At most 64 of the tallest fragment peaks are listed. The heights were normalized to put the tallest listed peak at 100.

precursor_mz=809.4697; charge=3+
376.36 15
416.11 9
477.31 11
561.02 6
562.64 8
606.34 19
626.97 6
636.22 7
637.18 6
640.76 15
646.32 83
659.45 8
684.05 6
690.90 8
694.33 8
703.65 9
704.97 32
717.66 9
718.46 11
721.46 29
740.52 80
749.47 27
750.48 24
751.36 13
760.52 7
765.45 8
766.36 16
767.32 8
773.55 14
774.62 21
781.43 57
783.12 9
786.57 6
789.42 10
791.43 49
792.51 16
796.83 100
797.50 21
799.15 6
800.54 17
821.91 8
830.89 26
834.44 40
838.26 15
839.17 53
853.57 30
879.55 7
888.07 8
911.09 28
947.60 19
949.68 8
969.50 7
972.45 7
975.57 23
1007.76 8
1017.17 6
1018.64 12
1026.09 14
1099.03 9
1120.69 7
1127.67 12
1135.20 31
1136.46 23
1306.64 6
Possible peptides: {"[TMT6plex]-K[TMT6plex]YGISLC[Carbamidomethyl]QAILDETK[TMT6plex]": 0.99}
Molecular formula: C100[13C]12H187N22[15N]3O31S
Calculated monoisotopic mass: 2425.3859 Da
Share of listed intensity explained: 46%
Bonds covered: 11 of 14
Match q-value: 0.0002
Protein: Annexin A1 (Anxa1, P10107)
Residues: 318-332
Observed mass: 2425.387 Da
Order not shown by the fragments: K1-Y2, G3-S5
Peak annotations: 376.36 (y(1) +K[TMT6plex]), 477.31 (y(2) +T), 606.34 (y(3) +E), 721.46 (y(4) +D), 834.44 (y(5) +L), 947.60 (y(6) +I), 1018.64 (y(7) +A), 1306.64 (y(9) +C[Carbamidomethyl]Q), 839.17 (y(13)²⁺), 1007.76 (b(5)), 1120.69 (b(6) +L), 561.02 (b(6)²⁺), 640.76 (b(7)²⁺ +C[Carbamidomethyl]), 704.97 (b(8)²⁺ +Q), 740.52 (b(9)²⁺ +A), 796.83 (b(10)²⁺ +I), 853.57 (b(11)²⁺ +L), 911.09 (b(12)²⁺ +D), 975.57 (b(13)²⁺ +E), 1026.09 (b(14)²⁺ +T), 789.42 (b(3)-H2O), 1017.17 (b(14)-H2O²⁺)

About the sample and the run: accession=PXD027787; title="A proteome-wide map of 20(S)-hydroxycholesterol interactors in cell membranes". The sample was taken from Mus musculus. Experimental condition: strain: NIH3T3; material: cell lysate; extract: biotinylated 20(S)-hydroxycholesterol probe pulldown; method: TMT6plex labelling, real-time search. Cleaved with trypsin. Tandem mass spectra were obtained by CID. Expect fragment mass errors of up to 0.5 m/z.